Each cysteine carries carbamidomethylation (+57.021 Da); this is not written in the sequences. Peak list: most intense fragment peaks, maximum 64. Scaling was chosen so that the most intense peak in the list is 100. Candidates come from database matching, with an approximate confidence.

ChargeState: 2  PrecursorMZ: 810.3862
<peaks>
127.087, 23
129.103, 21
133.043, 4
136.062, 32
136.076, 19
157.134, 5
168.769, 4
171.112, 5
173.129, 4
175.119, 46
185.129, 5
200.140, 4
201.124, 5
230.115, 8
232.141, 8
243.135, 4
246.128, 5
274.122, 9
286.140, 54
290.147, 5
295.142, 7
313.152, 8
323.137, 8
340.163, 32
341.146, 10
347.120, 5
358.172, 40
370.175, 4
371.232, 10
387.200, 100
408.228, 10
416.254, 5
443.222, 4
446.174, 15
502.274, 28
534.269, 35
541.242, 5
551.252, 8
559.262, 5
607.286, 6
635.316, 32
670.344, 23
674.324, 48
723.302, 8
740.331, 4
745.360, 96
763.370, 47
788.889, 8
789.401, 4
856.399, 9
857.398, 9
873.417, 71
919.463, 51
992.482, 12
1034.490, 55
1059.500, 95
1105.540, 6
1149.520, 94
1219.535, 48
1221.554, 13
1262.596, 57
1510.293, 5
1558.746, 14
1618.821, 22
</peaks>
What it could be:
1. EGK(+43.01)LDDGVQTFPDR	medium, 80%
2. (+43.01)-EGKLDDGVQTFPDR	very low, 10%
Precursor neutral mass: 1618.758 Da
Ion assignments under the best match:
* 175.119 = y1+
* 230.115 = QT internal
* 290.147 = y2+
* 340.163 = b3-H2O+
* 341.146 = b3-NH3+
* 358.172 = b3+
* 370.175 = y3-NH3+
* 387.200 = y3+
* 534.269 = y4+
* 635.316 = y5+
* 740.331 = b7-H2O+
* 745.360 = y6-H2O+
* 763.370 = y6+
* 857.398 = b8+
* 919.463 = y8+
* 1034.490 = y9+
* 1149.520 = y10+
* 1262.596 = y11+

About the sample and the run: Organism of origin: Enterobacter cloacae. Sample conditions: strain: ATCC 23355; material: cell lysate; extract: streptavidin enrichment of click-labelled proteins. Proteins were subjected to digestion with trypsin. Source instrument: Q Exactive Plus. Charge deconvolution was applied to those fragments whose charge was readable.